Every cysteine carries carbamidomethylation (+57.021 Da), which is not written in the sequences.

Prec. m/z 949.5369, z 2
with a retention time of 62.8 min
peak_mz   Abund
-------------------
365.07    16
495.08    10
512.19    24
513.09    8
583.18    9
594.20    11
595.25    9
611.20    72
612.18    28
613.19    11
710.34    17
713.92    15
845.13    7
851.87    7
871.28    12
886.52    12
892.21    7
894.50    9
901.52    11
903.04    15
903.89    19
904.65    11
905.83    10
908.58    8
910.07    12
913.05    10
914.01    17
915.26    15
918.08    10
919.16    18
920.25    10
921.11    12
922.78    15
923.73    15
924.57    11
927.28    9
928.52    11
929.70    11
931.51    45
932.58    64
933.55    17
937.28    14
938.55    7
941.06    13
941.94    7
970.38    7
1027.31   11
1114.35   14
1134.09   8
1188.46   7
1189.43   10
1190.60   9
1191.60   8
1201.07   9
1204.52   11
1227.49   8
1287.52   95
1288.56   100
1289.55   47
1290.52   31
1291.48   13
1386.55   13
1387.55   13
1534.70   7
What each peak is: y12 1287.52, b5 611.20, b5 13C 612.18, b4 512.19, y6 710.34, b3 365.07, y13 or a13 1386.55, b5-NH3 594.20, b4-NH3 495.08, y11 1190.60, a5 583.18, y11 13C 1191.60, b4 13C 513.09, y16^2 892.21, b11 1188.46
Match: NHLFVPGPVNIPEPVIR (0.99)
Modifications: none
Chemical formula: C89H140N24O22
Monoisotopic mass: 1897.0574 Da
Precursor mass error: +1.0 ppm
Observed mass: 1897.059 Da
Residues whose order the peaks leave open: H2-L3, G7-I11, P12-R17

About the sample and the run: The peptides come from proteins digested with trypsin. Ion dissociation was performed by CID. Fragment m/z values are accurate only to about 0.5.